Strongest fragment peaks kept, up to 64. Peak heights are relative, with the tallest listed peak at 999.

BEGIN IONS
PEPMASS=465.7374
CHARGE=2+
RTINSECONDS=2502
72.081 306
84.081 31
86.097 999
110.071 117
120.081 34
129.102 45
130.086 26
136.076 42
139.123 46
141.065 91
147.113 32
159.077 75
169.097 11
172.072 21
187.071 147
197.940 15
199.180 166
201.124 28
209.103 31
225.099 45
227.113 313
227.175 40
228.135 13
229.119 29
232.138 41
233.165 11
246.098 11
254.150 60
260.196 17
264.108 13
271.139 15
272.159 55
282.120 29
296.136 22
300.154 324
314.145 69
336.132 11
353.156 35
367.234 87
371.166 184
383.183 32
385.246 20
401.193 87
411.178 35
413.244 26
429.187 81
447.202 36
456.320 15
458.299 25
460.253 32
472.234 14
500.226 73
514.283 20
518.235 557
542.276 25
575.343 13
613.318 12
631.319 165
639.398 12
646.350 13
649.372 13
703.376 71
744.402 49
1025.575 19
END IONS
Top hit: ADLIFGSHA
Assignment confidence: almost certain
PTMs: none | Precursor mass error: -0.5 ppm | Intensity explained: 72% | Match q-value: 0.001 | Protein match: Catalase-peroxidase (katG, A0A8S8ZXI8) | Protein positions: 659-667 | Species: Sordaria macrospora | Observed mass: 929.460 Da | Specificity: one end was not made by the enzyme
Peak labels:
86.097: L/I immonium
518.235: y5
300.154: b3
227.113: y2
371.166: y4
199.180: int. LI-28
631.319: y6
187.071: b2
110.071: H immonium
429.187: int. FGSH
159.077: a2
500.226: y5-18
314.145: y3
272.159: a3
744.402: y7
225.099: int. SH
227.175: int. LI
353.156: y4-18
120.081: F immonium
209.103: y2-18
229.119: int. DL
282.120: int. GSH
201.124: int. DL-28
296.136: y3-18
264.108: int. GSH-18

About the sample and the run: Sample origin: Sordaria macrospora. Sample conditions: strain: R19027 (wild type); genotype: wild type; genome: PRJNA391581; material: mycelium; time: 7 days; medium: BMM liquid medium; method: trypsin digestion, pH 8. Enzyme: trypsin.